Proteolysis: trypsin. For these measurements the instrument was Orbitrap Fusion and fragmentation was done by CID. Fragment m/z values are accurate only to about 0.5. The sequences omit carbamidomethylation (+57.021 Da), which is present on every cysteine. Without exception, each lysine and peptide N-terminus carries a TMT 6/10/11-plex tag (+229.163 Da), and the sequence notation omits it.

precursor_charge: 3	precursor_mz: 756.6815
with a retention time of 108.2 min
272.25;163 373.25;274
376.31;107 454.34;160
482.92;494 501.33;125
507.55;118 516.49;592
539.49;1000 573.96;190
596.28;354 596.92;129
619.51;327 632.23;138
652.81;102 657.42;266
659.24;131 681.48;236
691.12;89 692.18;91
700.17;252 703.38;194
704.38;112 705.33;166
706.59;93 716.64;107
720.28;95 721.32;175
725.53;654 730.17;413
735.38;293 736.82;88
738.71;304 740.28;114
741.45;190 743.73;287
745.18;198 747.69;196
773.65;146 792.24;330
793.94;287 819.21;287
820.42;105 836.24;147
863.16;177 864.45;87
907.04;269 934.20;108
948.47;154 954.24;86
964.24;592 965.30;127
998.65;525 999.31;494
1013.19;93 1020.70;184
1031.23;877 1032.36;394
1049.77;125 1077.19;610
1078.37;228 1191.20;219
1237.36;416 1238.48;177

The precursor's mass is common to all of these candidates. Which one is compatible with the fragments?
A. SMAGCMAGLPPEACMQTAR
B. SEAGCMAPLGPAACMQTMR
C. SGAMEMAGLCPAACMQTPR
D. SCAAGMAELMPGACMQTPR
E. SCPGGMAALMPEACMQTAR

C (SGAMEMAGLCPAACMQTPR). Matched b and y ions by option: 1 for A, 1 for B, 20 for C, 7 for D and 3 for E.

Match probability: 99%
Explained peaks: y2 (272.25), y3 (373.25), y4 (501.33), y9^2+ (516.49), b9^2+ (539.49), y10^2+ (596.28), b10^2+ (619.51), y5 (632.23), y11^2+ (652.81), y12^2+ (681.48), b12^2+ (703.38), b5 (705.33), y13^2+ (716.64), b13^2+ (738.71), y6 (792.24), b6 (836.24), y7 (863.16), y8 (934.20), b16^2+ (948.47), b8 (964.24), b8 13C (965.30), b17^2+ (998.65), y9 (1031.23), y9 13C (1032.36), b9 (1077.19), b9 13C (1078.37), y10 (1191.20), b10 (1237.36), b10 13C (1238.48)